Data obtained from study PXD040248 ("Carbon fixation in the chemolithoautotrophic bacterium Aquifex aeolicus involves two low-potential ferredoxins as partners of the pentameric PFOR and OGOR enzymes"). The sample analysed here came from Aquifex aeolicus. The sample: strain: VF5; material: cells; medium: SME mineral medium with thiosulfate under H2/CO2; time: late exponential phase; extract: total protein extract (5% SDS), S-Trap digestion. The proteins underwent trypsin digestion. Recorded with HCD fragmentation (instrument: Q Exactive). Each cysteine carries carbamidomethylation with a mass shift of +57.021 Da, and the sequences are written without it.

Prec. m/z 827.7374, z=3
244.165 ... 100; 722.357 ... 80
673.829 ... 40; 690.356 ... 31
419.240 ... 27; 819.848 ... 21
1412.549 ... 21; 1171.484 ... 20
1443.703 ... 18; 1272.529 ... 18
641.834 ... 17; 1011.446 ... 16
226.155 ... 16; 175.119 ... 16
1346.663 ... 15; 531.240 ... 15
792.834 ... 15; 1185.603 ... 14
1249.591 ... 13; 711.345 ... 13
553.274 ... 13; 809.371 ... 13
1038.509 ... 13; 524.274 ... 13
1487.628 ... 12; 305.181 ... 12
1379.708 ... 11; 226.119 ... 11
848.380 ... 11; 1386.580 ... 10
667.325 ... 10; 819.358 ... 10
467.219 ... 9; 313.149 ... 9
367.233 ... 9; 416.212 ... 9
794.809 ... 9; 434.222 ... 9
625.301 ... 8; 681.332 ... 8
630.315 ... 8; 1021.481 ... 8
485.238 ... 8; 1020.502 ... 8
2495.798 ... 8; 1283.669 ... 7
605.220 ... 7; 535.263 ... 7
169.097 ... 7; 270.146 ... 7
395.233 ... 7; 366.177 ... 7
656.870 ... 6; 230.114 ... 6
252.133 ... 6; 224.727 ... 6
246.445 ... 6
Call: QQAPQQQQTPPPQTQQPM(+15.99)FTR
Confidence in the match: highly likely
Precursor mass error: +1.5 ppm | Backbone bonds with an ion: 7 of 20 | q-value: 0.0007 | Taxon: Aquifex aeolicus | Neutral mass: 2480.190 Da
Marked peaks: [(175.119, "y1 +R"), (667.325, "y5"), (1249.591, "y10"), (625.301, "y10++"), (1346.663, "y11 +P"), (673.829, "y11++"), (1443.703, "y12 +P"), (722.357, "y12++"), (553.274, "b5"), (681.332, "b6 +Q"), (1038.509, "b9 +QQT"), (1185.603, "y10-CH4SO"), (641.834, "y11-CH4SO++"), (1379.708, "y12-CH4SO"), (690.356, "y12-CH4SO++"), (535.263, "b5-H2O"), (1021.481, "b9-NH3"), (711.345, "internal PQQQQT")]